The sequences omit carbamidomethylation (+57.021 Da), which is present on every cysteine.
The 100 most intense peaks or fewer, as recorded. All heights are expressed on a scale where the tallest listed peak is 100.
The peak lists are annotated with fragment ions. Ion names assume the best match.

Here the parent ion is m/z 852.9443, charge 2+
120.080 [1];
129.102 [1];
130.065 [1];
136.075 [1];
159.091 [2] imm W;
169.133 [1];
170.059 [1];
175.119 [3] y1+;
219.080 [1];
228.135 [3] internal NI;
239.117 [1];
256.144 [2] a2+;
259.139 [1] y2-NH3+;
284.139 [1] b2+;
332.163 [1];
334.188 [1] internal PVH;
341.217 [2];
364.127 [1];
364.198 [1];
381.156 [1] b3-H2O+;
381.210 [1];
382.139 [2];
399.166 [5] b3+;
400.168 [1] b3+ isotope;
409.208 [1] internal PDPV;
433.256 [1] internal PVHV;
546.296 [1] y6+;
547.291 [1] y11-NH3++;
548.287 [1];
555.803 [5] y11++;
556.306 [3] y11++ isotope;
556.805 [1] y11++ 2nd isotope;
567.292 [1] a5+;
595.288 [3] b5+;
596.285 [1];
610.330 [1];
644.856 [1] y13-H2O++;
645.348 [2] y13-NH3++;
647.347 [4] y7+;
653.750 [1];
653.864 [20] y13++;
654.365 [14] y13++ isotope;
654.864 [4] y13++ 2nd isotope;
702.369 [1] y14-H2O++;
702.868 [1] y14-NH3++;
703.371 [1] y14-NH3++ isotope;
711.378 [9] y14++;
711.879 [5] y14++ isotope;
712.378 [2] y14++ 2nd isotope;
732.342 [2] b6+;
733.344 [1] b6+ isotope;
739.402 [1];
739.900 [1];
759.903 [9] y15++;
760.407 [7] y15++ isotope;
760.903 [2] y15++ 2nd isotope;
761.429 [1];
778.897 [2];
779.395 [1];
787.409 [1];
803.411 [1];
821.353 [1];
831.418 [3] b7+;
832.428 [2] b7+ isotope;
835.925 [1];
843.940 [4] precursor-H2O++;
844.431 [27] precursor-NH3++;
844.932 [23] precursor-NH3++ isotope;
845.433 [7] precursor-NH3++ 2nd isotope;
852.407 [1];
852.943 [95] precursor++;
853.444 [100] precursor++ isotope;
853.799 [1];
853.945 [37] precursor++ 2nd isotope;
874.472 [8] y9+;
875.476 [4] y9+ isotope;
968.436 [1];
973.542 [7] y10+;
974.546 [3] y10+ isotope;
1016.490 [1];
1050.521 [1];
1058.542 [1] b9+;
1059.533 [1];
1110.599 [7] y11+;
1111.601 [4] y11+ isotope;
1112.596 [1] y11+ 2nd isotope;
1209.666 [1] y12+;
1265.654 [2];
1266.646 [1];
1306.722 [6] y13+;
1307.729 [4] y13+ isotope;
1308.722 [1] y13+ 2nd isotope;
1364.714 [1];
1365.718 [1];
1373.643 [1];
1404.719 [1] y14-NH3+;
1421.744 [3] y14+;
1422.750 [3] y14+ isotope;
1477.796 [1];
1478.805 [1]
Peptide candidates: {"WPDPVHVNITGGGVTR": "99%"}
Modified residues: none | Monoisotopic mass: 1703.8744 Da | Error: -0.2 ppm | Cleavages seen: 10 of 15 | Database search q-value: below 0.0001 | Neutral mass: 1703.874 Da | Residues whose order the peaks leave open: N8-I9, G11-T15

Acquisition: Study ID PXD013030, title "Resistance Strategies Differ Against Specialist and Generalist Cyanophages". Sample details: organism: Synechococcus; treatment: cyanophage infection. Digest: trypsin. Acquisition details: instrument Q Exactive, fragmentation HCD.